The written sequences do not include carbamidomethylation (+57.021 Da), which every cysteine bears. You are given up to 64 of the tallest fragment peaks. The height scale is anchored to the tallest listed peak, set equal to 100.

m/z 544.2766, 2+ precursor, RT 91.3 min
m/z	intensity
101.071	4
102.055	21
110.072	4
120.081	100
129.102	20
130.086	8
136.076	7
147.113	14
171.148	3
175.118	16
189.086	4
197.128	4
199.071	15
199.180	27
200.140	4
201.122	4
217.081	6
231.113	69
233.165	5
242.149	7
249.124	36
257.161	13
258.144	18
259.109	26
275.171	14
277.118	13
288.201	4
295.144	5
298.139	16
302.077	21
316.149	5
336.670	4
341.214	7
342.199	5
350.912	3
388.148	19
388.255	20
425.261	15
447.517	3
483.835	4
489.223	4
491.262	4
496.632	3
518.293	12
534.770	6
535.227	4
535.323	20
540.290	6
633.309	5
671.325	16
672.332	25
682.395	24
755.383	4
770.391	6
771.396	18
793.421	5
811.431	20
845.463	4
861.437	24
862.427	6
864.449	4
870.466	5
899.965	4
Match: EFEFFLQK
Estimated confidence: 99%
Modified residues: none
Matched intensity: 51%
Backbone bonds with an ion: 6 of 7
Measured neutral mass: 1086.539 Da
What each peak is:
immonium Q 101.071
a1 102.055
immonium F 120.081
y1-H2O 129.102
y1-NH3 130.086
y1 147.113
internal LQ 242.149
a2 249.124
y2-H2O 257.161
y2-NH3 258.144
b2-H2O 259.109
y2 275.171
b2 277.118
internal FF 295.144
b3-H2O 388.148
y3 388.255
y4-NH3 518.293
y4 535.323
y5 682.395
y6-H2O 793.421
y6 811.431

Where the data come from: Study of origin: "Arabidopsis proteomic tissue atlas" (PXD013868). The analysed material came from Arabidopsis thaliana. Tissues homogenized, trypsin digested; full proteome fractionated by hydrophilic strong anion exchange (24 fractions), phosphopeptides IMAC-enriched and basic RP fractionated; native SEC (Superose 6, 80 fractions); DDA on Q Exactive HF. Recorded for this sample: strain: Columbia-0; genotype: wild type. Enzyme used for proteolysis: trypsin. The instrument in this experiment was Q Exactive HF; ions were fragmented by HCD.